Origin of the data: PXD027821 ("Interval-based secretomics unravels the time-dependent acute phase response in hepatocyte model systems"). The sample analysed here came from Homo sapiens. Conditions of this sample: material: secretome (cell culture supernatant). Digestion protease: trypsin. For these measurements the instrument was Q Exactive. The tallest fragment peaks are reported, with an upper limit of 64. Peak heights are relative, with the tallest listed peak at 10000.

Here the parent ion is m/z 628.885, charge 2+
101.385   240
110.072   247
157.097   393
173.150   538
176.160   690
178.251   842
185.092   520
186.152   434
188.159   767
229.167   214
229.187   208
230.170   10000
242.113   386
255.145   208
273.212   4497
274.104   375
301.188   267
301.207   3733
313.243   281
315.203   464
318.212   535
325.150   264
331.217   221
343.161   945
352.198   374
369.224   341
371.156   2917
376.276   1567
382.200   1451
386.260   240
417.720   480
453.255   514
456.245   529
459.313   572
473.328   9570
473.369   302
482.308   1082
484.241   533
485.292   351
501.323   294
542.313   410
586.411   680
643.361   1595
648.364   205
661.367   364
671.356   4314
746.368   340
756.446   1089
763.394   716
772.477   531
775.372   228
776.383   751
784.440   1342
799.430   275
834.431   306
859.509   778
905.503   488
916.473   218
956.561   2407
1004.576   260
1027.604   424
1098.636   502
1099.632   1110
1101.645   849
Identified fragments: 157.097 internal PS-CO, 185.092 internal PS, 230.170 tag ion, 242.113 internal PSG, 273.212 a1+, 274.104 internal SGE, 301.207 b1+, 371.156 internal PSGE, 376.276 y1+, 473.328 y2+, 484.241 internal PSGEI, 485.292 b3+, 542.313 b4+, 586.411 y3+, 643.361 a5+, 671.356 b5+, 756.446 a6+, 772.477 y5+, 784.440 b6+, 859.509 y6+, 956.561 y7+
Possible peptides:
1. (tmt)-APSGEIPK(tmt): 99%
PTMs: a TMT 6/10/11-plex tag on the N-terminus and a TMT 6/10/11-plex tag on K8; Bonds covered: 7 of 7; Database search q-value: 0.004; Species: Homo sapiens; Peptide ends: one end was not made by the enzyme; Residues the ladder does not order: none